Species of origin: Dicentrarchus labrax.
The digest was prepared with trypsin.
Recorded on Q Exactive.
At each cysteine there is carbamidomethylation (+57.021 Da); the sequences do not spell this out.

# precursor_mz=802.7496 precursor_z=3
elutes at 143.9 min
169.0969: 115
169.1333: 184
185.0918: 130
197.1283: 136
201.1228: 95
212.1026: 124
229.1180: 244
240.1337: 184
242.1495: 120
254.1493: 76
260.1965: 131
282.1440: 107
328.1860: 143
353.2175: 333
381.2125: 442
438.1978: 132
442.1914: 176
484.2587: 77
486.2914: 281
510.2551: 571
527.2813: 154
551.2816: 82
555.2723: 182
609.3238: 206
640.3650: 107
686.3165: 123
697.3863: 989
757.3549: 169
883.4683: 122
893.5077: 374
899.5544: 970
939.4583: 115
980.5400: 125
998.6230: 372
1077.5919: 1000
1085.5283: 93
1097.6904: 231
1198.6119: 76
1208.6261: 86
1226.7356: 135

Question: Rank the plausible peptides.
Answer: {"SDPAALMASLQLMPSPVPNPEIK": "99%"}

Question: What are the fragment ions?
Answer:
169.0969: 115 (internal PA)
169.1333: 184 (internal PV-CO)
185.0918: 130 (internal PS)
197.1283: 136 (internal PV)
201.1228: 95 (internal SL)
212.1026: 124 (internal PN)
229.1180: 244 (none)
240.1337: 184 (internal PAA)
242.1495: 120 (internal LQ)
254.1493: 76 (none)
260.1965: 131 (y2+)
282.1440: 107 (internal PSP)
328.1860: 143 (none)
353.2175: 333 (internal PAAL)
381.2125: 442 (internal PSPV)
438.1978: 132 (internal PNPE)
442.1914: 176 (b5+)
484.2587: 77 (internal PAALM)
486.2914: 281 (y4+)
510.2551: 571 (none)
527.2813: 154 (a6+)
551.2816: 82 (internal PNPEI)
555.2723: 182 (b6+)
609.3238: 206 (none)
640.3650: 107 (none)
686.3165: 123 (b7+)
697.3863: 989 (y6+)
757.3549: 169 (b8+)
883.4683: 122 (none)
893.5077: 374 (y8+)
899.5544: 970 (none)
939.4583: 115 (b10-H2O+)
980.5400: 125 (y9+)
998.6230: 372 (none)
1077.5919: 1000 (y10+)
1085.5283: 93 (b11+)
1097.6904: 231 (none)
1198.6119: 76 (b12+)
1208.6261: 86 (y11+)
1226.7356: 135 (none)

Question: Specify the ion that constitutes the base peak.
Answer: Ion y10+ is the peak at m/z 1077.5919: the last 10 residues (PSPVPNPEIK), charge 1+.